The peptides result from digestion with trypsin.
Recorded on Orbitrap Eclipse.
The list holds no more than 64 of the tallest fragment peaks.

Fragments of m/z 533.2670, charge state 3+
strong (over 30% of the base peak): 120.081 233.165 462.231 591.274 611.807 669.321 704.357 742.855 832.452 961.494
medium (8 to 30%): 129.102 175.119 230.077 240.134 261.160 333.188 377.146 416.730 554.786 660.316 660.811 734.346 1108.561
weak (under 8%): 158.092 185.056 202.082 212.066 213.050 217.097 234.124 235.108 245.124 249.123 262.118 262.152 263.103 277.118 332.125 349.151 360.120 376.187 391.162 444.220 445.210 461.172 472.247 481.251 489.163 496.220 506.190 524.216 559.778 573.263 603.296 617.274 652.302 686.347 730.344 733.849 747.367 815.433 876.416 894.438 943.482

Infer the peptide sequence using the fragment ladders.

For the precursor at m/z 533.2670 in charge state 3+, the neutral mass is 1596.779 Da.

y ions, from the C-terminus, starting at water plus a proton (19.018):
y1 175.119: +156.101 = R
y2 262.152: +87.033 = S
y3 333.188: +71.036 = A
y4 462.231: +129.043 = E
y5 591.274: +129.043 = E
y6 704.357: +113.083 = L/I
y7 832.452: +128.095 = K
y8 961.494: +129.042 = E
y9 1108.561: +147.067 = F
From the last y ion up to MH+: 489.23 = an unread stretch

Reading from the N-terminal end, the b series starts at a proton (1.007):
b2 261.160: +260.153 = a gap that fits F + L/I (order open)
b3 376.187: +115.027 = D
b(n) 894.438: +518.251 = an unread stretch

Joining the ladders at b 376.187 and y 1108.561: 114.05 = N

Together the steps give <260.153>DNFEKLEEASR, with each open stretch written as its mass. L stands for leucine or isoleucine, which have the same mass.

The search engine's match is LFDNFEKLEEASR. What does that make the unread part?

260.153 Da is LF, whose residues add up to 260.152.
Whole peptide: calculated 1596.778 Da, measured 1596.779.

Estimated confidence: firm, 99%
Annotated peaks:
175.119: y1
262.152: y2
333.188: y3
462.231: y4
591.274: y5
704.357: y6
832.452: y7
416.730: y7^2
961.494: y8
481.251: y8^2
1108.561: y9
554.786: y9^2
611.807: y10^2
669.321: y11^2
742.855: y12^2
261.160: b2
376.187: b3
894.438: b7
158.092: y1-17
245.124: y2-17
444.220: y4-18
573.263: y5-18
686.347: y6-18
815.433: y7-17
943.482: y8-18
472.247: y8-18^2
603.296: y10-17^2
660.811: y11-17^2
733.849: y12-18^2
734.346: y12-17^2
559.778: b9-18^2
660.316: b11-17^2
233.165: a2
202.082: int DN-28
230.077: int DN
234.124: int NF-28
235.108: int FD-28
249.123: int FE-28
262.118: int NF
263.103: int FD
277.118: int FE
377.146: int FDN
391.162: int NFE
506.190: int DNFE
524.216: int FDNF
120.081: F immonium